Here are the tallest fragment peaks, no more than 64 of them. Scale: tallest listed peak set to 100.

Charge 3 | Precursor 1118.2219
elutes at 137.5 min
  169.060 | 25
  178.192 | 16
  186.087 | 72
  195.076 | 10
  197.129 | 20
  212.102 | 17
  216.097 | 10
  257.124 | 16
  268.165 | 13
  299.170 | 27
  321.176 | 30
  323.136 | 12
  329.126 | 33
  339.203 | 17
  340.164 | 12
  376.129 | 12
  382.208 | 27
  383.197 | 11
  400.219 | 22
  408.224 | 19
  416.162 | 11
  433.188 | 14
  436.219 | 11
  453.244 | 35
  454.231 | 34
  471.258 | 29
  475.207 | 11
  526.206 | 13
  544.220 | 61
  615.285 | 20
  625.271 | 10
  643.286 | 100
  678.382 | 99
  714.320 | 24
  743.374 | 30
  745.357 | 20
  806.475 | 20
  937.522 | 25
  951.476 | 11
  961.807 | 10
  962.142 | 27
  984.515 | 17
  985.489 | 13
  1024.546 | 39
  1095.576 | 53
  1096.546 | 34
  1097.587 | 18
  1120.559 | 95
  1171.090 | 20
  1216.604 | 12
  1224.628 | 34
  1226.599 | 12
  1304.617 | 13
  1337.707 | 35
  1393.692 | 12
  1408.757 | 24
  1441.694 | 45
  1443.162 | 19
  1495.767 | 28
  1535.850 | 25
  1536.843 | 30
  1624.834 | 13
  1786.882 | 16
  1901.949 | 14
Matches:
1. GQLTAPAC[Carbamidomethyl]SQVPLQDYQSALEASMKPFISSK	0.99
Elemental formula: C146H234N38O48S2
Precursor error: -1.2 ppm
Matched intensity: 67%
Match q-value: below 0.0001
Protein match: Enoyl-[acyl-carrier-protein] reductase, mitochondrial (MECR, Q9BV79)
Protein's organism: Homo sapiens
Stretches of unproven order: G1-Q2, P6-V11, P12-Q14, Y16-Q17, P26-I28, S29-K31
What each peak is:
  169.060 | 25 = b2-NH3
  178.192 | 16 = unknown
  186.087 | 72 = b2
  195.076 | 10 = unknown
  197.129 | 20 = VP internal
  212.102 | 17 = unknown
  216.097 | 10 = SQ internal
  257.124 | 16 = unknown
  268.165 | 13 = unknown
  299.170 | 27 = b3
  321.176 | 30 = y3
  323.136 | 12 = unknown
  329.126 | 33 = PAC[Carbamidomethyl] internal
  339.203 | 17 = PLQ internal
  340.164 | 12 = unknown
  376.129 | 12 = C[Carbamidomethyl]SQ internal
  382.208 | 27 = b4-H2O
  383.197 | 11 = b4-NH3
  400.219 | 22 = b4
  408.224 | 19 = unknown
  416.162 | 11 = PAC[Carbamidomethyl]S internal
  433.188 | 14 = unknown
  436.219 | 11 = unknown
  453.244 | 35 = b5-H2O
  454.231 | 34 = b5-NH3
  471.258 | 29 = b5
  475.207 | 11 = unknown
  526.206 | 13 = unknown
  544.220 | 61 = PAC[Carbamidomethyl]SQ internal
  615.285 | 20 = unknown
  625.271 | 10 = unknown
  643.286 | 100 = PAC[Carbamidomethyl]SQV internal
  678.382 | 99 = y6
  714.320 | 24 = unknown
  743.374 | 30 = unknown
  745.357 | 20 = unknown
  806.475 | 20 = y7
  937.522 | 25 = y8
  951.476 | 11 = y17++
  961.807 | 10 = unknown
  962.142 | 27 = unknown
  984.515 | 17 = unknown
  985.489 | 13 = unknown
  1024.546 | 39 = y9
  1095.576 | 53 = y10
  1096.546 | 34 = unknown
  1097.587 | 18 = unknown
  1120.559 | 95 = y20++
  1171.090 | 20 = unknown
  1216.604 | 12 = unknown
  1224.628 | 34 = y11
  1226.599 | 12 = unknown
  1304.617 | 13 = unknown
  1337.707 | 35 = y12
  1393.692 | 12 = unknown
  1408.757 | 24 = y13
  1441.694 | 45 = y26++
  1443.162 | 19 = unknown
  1495.767 | 28 = y14
  1535.850 | 25 = unknown
  1536.843 | 30 = unknown
  1624.834 | 13 = unknown
  1786.882 | 16 = y16
  1901.949 | 14 = y17

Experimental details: The sample analysed here came from Homo sapiens. Sample details: material: retinal pigment epithelium, organelle-enriched fraction; clinical group: early AMD (Minnesota Grading System stage 2). The enzyme used for digestion was trypsin. Recorded on Orbitrap Fusion Lumos.